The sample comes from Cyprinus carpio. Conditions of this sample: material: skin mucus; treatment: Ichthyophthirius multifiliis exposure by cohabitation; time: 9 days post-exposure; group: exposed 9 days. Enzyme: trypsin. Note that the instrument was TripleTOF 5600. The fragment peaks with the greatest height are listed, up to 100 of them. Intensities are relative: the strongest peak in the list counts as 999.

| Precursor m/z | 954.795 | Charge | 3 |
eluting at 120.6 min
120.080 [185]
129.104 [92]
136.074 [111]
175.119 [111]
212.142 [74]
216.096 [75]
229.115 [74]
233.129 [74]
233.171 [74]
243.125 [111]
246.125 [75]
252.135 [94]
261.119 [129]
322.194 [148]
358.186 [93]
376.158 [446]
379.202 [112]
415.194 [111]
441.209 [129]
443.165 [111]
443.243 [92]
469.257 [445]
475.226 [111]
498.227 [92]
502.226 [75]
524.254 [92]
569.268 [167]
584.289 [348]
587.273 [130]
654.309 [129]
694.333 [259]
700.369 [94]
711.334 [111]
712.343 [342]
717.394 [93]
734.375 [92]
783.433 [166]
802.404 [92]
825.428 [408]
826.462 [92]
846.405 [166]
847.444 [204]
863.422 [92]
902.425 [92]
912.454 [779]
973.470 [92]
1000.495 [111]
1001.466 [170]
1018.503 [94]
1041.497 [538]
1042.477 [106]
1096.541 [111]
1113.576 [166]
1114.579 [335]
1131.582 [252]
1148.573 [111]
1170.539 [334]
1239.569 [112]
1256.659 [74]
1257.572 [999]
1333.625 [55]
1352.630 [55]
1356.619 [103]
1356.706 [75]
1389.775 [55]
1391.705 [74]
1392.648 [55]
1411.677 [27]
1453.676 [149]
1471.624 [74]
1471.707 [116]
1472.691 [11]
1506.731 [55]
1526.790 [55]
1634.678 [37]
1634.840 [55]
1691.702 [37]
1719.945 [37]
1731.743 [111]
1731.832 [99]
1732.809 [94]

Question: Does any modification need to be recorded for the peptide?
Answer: None to report.

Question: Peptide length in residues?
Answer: It has 25 residues.

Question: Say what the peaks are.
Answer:
y1 +R 175.119
y3 +FF 469.257
y4 +D 584.289
y5 +Q 712.343
y6 +I 825.428
y7 +S 912.454
y8 +E 1041.497
y9 +E 1170.539
y10 +S 1257.572
y11 +V 1356.619
b3 +GPP 252.135
b4 +Y 415.194
b6 +TA 587.273
b8 +FL 847.444
b10 +GN 1018.503
b11 +L 1131.582
b13 +PY 1391.705
b14 +D 1506.731
y5-H2O 694.333
y10-H2O 1239.569
y12-H2O 1453.676
b5-H2O 498.227
b6-H2O 569.268
b10-H2O 1000.495
b10-NH3 1001.466
b11-H2O 1113.576
b11-NH3 1114.579
immonium F 120.080
immonium Y 136.074

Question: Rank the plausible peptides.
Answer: GPPYTAFLGNLPYDVSEESIQDFFR (firm)

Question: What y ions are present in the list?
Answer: y1, y3, y4, y5, y6, y7, y8, y9, y10 and y11.

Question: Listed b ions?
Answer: b3, b4, b6, b8, b10, b11, b13 and b14.

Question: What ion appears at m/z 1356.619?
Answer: Ion: y11. m/z: 1356.619. Corresponds to the last 11 residues (VSEESIQDFFR), charge 1+.